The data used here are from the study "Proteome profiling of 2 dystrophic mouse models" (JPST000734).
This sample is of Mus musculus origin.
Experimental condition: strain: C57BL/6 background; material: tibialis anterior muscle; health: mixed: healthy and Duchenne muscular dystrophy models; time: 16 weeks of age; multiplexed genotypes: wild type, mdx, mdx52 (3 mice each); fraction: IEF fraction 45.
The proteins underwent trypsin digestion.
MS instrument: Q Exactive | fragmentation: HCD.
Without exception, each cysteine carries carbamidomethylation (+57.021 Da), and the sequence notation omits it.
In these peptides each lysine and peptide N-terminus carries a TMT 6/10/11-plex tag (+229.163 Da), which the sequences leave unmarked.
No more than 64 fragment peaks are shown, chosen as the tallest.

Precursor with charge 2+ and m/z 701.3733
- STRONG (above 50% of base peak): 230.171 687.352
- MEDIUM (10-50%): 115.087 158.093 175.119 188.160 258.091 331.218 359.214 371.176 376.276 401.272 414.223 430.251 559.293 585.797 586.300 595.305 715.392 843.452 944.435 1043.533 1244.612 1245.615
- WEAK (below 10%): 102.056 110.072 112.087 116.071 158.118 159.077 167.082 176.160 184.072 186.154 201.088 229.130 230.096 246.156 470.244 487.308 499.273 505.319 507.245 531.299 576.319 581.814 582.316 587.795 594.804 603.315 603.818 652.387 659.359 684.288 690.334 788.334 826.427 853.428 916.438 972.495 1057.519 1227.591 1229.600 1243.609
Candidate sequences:
* EAEQPCLVAR (0.99)
Mods: only the fixed ones | Chemical formula: C56[13C]4H101N16[15N]O19S | Theoretical neutral mass: 1400.7285 Da | Share of listed intensity explained: 51% | Backbone bonds with an ion: 8 of 9 | Protein match: Opioid growth factor receptor (Ogfr, Q99PG2) | Position in protein: 411-420 | Species: Mus musculus | Order not shown by the fragments: P5-C6
Fragment matches: 175.12 is y(1) +R, 246.16 is y(2) +A, 715.39 is y(6), 843.45 is y(7) +Q, 972.50 is y(8) +E, 1043.53 is y(9) +A, 359.21 is b(1) +E, 430.25 is b(2) +A, 559.29 is b(3) +E, 687.35 is b(4) +Q, 944.44 is b(6) +PC, 1057.52 is b(7) +L, 158.09 is y(1)-NH3, 229.13 is y(2)-NH3, 826.43 is y(7)-NH3, 331.22 is a(1), 531.30 is a(3), 659.36 is a(4), 916.44 is a(6), 371.18 is int(PCL), 470.24 is int(PCLV), 102.06 is Imm-E, 112.09 is Imm-R-NH3, 230.17 is whole tag